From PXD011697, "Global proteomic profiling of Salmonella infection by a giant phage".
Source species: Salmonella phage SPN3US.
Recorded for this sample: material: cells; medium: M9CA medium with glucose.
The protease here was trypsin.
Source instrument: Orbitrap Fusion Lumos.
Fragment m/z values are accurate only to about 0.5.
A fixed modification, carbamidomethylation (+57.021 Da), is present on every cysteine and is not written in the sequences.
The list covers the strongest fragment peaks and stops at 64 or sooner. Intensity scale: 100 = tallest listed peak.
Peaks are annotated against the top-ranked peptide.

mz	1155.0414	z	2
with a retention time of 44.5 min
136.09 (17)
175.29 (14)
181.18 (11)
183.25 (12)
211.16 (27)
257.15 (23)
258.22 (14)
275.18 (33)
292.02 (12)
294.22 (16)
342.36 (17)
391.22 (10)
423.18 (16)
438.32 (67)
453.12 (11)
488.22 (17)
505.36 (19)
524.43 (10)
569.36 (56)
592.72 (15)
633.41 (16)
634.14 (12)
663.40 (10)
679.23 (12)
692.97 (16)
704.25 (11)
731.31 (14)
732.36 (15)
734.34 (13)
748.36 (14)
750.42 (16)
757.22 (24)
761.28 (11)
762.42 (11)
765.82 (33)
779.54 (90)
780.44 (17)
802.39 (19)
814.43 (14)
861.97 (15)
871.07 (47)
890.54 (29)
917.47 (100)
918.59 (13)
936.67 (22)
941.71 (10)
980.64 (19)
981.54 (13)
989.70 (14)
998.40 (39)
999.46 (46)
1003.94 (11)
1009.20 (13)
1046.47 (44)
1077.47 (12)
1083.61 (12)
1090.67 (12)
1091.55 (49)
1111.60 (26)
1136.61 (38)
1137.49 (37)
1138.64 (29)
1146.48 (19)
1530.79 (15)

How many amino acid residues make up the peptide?
20 residues long.

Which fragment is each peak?
  275.18 y2 +QK
  438.32 y3 +Y
  569.36 y4 +M
  779.54 y6 +PL
  294.22 b2 +RH
  488.22 b4 +GH
  731.31 b6 +NE
  802.39 b7 +A
  917.47 b8 +D
  1046.47 b9 +E
  1530.79 b14
  765.82 b14++
  814.43 b15++ +P
  871.07 b16++ +L
  936.67 b17++ +M
  257.15 y2-H2O
  890.54 y7-NH3
  136.09 imm. Y
  780.44 y6 iso1
  918.59 b8 iso1

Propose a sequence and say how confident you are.
RHGHNEADEPSATQPLMYQK
Estimated confidence: 99%

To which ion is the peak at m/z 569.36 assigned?
m/z 569.36: y4, the last 4 residues (MYQK), charge 1+.

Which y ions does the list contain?
y2, y3, y4 and y6.

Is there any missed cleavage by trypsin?
After R1; 1 in total.

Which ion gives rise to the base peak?
For m/z 917.47, the assignment is b8: the first 8 residues (RHGHNEAD), charge 1+.